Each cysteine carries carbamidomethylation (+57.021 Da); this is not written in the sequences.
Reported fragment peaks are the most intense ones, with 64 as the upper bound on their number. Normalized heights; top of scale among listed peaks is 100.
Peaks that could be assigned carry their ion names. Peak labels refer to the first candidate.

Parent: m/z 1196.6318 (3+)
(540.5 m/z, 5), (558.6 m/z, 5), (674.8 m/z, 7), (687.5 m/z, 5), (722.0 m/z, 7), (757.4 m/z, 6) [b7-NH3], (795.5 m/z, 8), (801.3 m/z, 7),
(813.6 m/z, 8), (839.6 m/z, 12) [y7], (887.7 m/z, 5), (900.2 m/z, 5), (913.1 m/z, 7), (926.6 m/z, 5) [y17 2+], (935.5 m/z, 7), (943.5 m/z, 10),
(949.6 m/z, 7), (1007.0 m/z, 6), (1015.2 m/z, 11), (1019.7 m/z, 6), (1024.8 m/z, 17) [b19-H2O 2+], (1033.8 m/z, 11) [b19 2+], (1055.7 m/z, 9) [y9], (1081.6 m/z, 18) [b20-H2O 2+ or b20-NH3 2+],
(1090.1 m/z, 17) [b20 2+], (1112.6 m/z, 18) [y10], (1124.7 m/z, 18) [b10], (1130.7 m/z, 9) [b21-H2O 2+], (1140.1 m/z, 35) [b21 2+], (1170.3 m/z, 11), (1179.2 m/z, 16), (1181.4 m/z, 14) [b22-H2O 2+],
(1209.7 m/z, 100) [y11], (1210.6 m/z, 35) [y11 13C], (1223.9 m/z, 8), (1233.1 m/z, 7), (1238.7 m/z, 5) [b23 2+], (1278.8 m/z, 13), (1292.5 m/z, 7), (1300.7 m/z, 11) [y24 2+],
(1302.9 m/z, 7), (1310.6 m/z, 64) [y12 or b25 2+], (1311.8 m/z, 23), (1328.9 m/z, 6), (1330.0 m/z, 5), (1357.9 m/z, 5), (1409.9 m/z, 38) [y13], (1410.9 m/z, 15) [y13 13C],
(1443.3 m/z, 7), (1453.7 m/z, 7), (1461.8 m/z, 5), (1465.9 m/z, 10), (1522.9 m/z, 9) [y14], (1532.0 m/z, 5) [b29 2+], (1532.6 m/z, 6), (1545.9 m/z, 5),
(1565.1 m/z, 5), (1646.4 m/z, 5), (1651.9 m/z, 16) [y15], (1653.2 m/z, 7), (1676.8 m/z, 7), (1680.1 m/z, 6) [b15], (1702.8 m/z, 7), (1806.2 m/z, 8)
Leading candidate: FNGQLVDLTK[Label:13C(6)15N(2)]PLETDGSIEIVTPGSEEALEVLR[Label:13C(6)15N(4)], high, 99%
Formula: C145[13C]12H257N33[15N]6O55; Calculated monoisotopic mass: 3586.8737 Da; Matched intensity: 62%; Bond coverage: 13 of 32; Source protein: Threonine--tRNA ligase (thrS, A6QHL6); Order not shown by the fragments: F1-T9, P11-D15, S17-I18, S25-E26, E27-L29, E30-R33

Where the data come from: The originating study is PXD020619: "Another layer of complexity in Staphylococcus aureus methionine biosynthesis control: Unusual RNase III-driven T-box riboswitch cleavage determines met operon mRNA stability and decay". The sample was prepared from Staphylococcus aureus subsp. aureus str. Newman. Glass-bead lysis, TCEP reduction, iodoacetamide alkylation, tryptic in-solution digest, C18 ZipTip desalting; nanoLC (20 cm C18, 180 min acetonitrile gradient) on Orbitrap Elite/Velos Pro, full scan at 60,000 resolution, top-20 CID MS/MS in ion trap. Sample conditions: strain: Newman; material: cells; medium: chemically defined medium without methionine; treatment: methionine addition after methionine deprivation; dose: 10 mM methionine. Digest: trypsin. Low-resolution MS/MS; allow 0.5 m/z on fragment masses.